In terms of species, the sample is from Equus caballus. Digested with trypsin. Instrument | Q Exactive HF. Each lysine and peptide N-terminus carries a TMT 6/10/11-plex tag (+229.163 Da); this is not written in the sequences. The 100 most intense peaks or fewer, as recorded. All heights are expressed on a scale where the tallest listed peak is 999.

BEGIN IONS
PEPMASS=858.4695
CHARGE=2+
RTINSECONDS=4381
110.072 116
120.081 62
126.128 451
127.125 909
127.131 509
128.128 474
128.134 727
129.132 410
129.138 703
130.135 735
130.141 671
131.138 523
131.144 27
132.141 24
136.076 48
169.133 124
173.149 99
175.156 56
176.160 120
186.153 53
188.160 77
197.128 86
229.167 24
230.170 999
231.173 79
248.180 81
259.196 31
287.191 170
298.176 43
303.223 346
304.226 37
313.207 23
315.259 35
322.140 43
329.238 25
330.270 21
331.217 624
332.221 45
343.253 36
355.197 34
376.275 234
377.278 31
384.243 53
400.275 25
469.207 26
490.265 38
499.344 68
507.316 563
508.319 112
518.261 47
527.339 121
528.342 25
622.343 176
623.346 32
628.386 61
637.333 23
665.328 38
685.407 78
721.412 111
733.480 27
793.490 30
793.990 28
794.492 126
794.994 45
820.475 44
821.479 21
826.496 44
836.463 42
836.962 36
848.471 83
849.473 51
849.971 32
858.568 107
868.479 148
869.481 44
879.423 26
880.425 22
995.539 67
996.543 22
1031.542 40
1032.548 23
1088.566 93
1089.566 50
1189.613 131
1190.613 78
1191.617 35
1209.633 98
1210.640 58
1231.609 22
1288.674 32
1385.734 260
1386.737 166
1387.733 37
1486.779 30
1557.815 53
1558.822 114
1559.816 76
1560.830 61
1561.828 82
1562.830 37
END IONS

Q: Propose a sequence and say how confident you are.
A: TPVTGYFVDMK
Assignment confidence: 99%

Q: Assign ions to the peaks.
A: 376.275 y1+, 507.316 y2+, 622.343 y3+, 721.412 y4+, 868.479 y5+, 1031.542 y6+, 1088.566 y7+, 1189.613 y8+, 1288.674 y9+, 1385.734 y10+, 331.217 b1+, 527.339 b3+, 628.386 b4+, 685.407 b5+, 848.471 b6+, 995.539 b7+, 1209.633 b9+, 303.223 a1+, 400.275 a2+, 499.344 a3+, 820.475 a6+, 169.133 internal-PV-CO, 197.128 internal-PV, 298.176 internal-PVT, 322.140 internal-TGY, 355.197 internal-PVTG, 469.207 internal-TGYF, 518.261 internal-PVTGY, 665.328 internal-PVTGYF, 120.081 immonium F, 136.076 immonium Y, 230.170 intact tag, 126.128 reporter, 127.125 reporter, 127.131 reporter, 128.128 reporter, 128.134 reporter, 129.132 reporter, 129.138 reporter, 130.135 reporter, 130.141 reporter, 131.138 reporter, 131.144 reporter, 132.141 reporter isotope, 231.173 intact tag isotope, 304.226 a1+ isotope, 332.221 b1+ isotope, 377.278 y1+ isotope, 508.319 y2+ isotope, 528.342 b3+ isotope, 623.346 y3+ isotope, 821.479 a6+ isotope, 849.473 b6+ isotope, 869.481 y5+ isotope, 996.543 b7+ isotope, 1032.548 y6+ isotope, 1089.566 y7+ isotope, 1190.613 y8+ isotope, 1191.617 y8+ 2nd isotope, 1210.640 b9+ isotope, 1386.737 y10+ isotope, 1387.733 y10+ 2nd isotope

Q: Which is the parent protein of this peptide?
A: Myomesin-1 (MYOM1, A0A9L0SLX0), residues 1077 to 1087.